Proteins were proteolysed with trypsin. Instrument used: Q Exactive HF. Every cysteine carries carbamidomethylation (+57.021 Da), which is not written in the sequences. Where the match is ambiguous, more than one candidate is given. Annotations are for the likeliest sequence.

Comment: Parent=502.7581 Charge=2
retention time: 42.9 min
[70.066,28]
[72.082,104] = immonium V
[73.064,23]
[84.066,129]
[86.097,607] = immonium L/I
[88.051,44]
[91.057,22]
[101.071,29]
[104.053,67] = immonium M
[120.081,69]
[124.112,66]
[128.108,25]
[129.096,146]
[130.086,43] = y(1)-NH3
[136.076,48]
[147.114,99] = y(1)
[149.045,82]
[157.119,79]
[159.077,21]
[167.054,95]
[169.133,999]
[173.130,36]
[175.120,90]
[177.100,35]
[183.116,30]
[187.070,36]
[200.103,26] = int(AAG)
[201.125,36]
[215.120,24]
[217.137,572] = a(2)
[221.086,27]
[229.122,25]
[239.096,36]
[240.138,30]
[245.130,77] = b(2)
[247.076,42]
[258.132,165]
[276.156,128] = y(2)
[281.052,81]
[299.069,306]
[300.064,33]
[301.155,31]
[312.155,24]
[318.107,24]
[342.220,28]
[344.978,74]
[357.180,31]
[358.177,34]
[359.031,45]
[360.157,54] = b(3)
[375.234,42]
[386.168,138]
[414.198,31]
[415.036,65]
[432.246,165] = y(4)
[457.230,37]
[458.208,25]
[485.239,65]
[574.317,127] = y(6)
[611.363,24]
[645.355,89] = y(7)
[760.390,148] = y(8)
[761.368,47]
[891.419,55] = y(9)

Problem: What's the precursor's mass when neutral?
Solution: Applying (m/z − 1.00728) × 2 yields 1003.502 Da.

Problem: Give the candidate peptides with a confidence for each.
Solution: LMDAAAGVEK 99%

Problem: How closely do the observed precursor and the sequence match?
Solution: m/z (calc) = 502.7577; error = +0.8 ppm.

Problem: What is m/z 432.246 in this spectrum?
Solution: m/z 432.246 represents y(4), namely the last 4 residues (GVEK), charge 1+.